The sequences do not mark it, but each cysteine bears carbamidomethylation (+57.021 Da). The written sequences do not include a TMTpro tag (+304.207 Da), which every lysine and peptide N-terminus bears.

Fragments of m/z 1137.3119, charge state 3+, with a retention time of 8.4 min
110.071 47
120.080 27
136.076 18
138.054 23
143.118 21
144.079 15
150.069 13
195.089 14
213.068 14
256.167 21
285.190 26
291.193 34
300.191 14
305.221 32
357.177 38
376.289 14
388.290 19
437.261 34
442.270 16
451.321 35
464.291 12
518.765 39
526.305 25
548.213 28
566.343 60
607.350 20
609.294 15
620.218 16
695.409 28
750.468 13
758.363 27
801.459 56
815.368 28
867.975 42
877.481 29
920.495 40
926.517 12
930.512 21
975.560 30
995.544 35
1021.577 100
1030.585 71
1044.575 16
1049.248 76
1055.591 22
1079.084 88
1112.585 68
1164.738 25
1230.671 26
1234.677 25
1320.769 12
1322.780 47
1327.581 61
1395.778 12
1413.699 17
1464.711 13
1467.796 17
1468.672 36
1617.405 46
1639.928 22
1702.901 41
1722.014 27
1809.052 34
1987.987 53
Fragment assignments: 110.071 is Imm-H, 120.080 is Imm-F, 300.191 is int(SVI), 442.270 is b1, 451.321 is y1, 566.343 is y2, 750.468 is y4, 801.459 is b9++, 1044.575 is b15++, 1079.084 is b16-H2O++, 1322.780 is y10, 1722.014 is y15, 1809.052 is y16
Likeliest peptide: HFNTGPKPNSTAAGVSVIATTALDK - 90%
Modified residues: only the fixed ones
Chemical formula: C133[13C]21H252N34[15N]6O45
Precursor error: -1.4 ppm
Intensity explained: 24%
Source protein: Serine/threonine-protein kinase DCLK1 (DCLK1, O15075)
Position in protein: 668-692
Observed mass: 3408.914 Da
Order not shown by the fragments: F2-N9, T11-V15, S16-T21, A22-L23

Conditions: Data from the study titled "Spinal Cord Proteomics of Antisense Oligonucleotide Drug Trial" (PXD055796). The biological source of the sample is Homo sapiens. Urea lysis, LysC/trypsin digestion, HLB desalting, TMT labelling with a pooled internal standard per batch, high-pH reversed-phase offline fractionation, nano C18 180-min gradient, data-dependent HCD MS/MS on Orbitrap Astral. Sample conditions: run type: fraction series; material: spinal cord tissue; extract: high-pH reversed-phase peptide fraction; fraction: 25. The proteins were cleaved with trypsin. Instrument and fragmentation method: Orbitrap Astral, HCD.